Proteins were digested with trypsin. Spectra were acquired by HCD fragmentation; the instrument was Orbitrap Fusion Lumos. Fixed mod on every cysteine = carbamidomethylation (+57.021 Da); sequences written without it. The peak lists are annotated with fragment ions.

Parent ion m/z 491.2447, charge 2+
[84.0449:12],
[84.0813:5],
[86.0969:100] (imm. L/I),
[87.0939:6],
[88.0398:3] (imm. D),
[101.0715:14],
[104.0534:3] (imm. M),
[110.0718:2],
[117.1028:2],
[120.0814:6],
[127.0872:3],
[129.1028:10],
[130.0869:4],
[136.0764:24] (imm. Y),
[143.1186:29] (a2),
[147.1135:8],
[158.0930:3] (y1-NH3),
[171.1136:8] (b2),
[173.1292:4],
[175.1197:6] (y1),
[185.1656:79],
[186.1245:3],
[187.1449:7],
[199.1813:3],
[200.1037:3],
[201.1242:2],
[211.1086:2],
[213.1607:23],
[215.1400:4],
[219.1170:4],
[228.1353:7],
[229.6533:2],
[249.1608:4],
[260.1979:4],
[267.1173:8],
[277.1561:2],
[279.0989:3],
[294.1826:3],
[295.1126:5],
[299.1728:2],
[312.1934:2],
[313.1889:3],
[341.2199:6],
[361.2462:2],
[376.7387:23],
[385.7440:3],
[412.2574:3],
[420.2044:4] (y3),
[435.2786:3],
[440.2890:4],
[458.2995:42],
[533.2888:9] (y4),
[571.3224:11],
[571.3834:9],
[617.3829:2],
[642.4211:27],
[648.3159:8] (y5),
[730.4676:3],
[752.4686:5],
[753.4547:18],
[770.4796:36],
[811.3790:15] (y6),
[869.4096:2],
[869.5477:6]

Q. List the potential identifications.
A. AVYDLMNR
Match confidence: 98%
Further peaks fit a co-eluting peptide: IVQALPTIK (2+, m/z 491.82): y1 147.1135, b2 213.1607, y2 260.1979, b3 341.2199, y3 361.2462, b4 412.2574, y4 458.2995, y5 571.3834, y6 642.4211, y7 770.4796, y8 869.5477